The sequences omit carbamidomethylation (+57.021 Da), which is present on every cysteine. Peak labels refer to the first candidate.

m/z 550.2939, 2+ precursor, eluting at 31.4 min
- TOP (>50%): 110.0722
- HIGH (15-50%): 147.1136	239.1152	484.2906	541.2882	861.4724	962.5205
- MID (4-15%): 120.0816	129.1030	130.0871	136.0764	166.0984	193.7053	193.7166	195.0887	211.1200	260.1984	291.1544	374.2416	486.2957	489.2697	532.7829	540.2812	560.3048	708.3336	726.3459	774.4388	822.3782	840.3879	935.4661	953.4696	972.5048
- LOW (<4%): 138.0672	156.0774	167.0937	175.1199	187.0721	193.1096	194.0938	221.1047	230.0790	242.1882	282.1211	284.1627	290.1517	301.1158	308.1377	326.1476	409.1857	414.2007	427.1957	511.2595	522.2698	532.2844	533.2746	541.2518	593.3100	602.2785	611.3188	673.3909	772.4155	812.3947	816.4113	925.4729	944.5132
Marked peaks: 110.0722 -> H immonium | 129.1030 -> y1-H2O | 130.0871 -> y1-NH3 | 147.1136 -> y1 | 187.0721 -> int AD | 211.1200 -> a2 | 221.1047 -> b2-H2O | 230.0790 -> int DN | 239.1152 -> b2 | 242.1882 -> y2-H2O | 260.1984 -> y2 | 301.1158 -> int ADN | 308.1377 -> b3-H2O | 326.1476 -> b3 | 374.2416 -> y3 | 409.1857 -> b4-H2O | 414.2007 -> int LADN | 427.1957 -> b4 | 489.2697 -> y4 | 522.2698 -> b5-H2O | 540.2812 -> b5 | 541.2882 -> precursor-H2O++ | 560.3048 -> y5 | 593.3100 -> b6-H2O | 611.3188 -> b6 | 673.3909 -> y6 | 708.3336 -> b7-H2O | 726.3459 -> b7 | 774.4388 -> y7 | 812.3947 -> a8 | 822.3782 -> b8-H2O | 840.3879 -> b8 | 861.4724 -> y8 | 925.4729 -> a9 | 935.4661 -> b9-H2O | 944.5132 -> y9-H2O | 953.4696 -> b9 | 962.5205 -> y9
Potential peptides: {"HTSTLADNIK": "confident"}
Elemental formula: C46H78N14O17 | Precursor mass error: +5.7 ppm | Taxon: Homo sapiens | Measured neutral mass: 1098.573 Da | Residues whose order the peaks leave open: none

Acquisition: Sample source (organism): Homo sapiens. Sample details: material: saliva; clinical group: healthy; fraction: 8. The experiment used HCD for fragmentation.